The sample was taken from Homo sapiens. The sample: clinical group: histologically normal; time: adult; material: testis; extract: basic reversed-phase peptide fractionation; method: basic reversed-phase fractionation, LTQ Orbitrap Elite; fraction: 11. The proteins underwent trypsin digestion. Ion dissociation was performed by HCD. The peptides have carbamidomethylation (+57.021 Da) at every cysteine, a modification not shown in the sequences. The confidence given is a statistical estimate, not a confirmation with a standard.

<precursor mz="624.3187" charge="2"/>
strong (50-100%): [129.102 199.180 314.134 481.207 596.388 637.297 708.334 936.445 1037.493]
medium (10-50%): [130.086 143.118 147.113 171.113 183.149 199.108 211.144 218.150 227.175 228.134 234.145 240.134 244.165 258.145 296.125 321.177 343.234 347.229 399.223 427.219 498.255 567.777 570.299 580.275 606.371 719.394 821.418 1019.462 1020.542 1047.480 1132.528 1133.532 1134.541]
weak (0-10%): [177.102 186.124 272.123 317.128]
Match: LPTDLAGVCSSK (very high)
Modifications: only the fixed ones
Theoretical neutral mass: 1246.6227 Da
Precursor error: +0.1 ppm
Bonds covered: 11 of 11
Protein: Centriolar coiled-coil protein of 110 kDa (CCP110, O43303)
Position in protein: 428-439
Taxon: Homo sapiens
Order not shown by the fragments: none
Identified fragments:
mz,ion
129.102,y1-H2O
130.086,y1-NH3
147.113,y1
171.113,internal-PT-CO
183.149,a2
199.108,internal-PT
211.144,b2
228.134,internal-AGV
234.145,y2
296.125,internal-PTD-H2O
314.134,internal-PTD
317.128,internal-GVC
321.177,y3
399.223,a4
427.219,b4
481.207,y4
498.255,internal-PTDLA
567.777,y11++
580.275,y5
637.297,y6
708.334,y7
821.418,y8
936.445,y9
1037.493,y10
1134.541,y11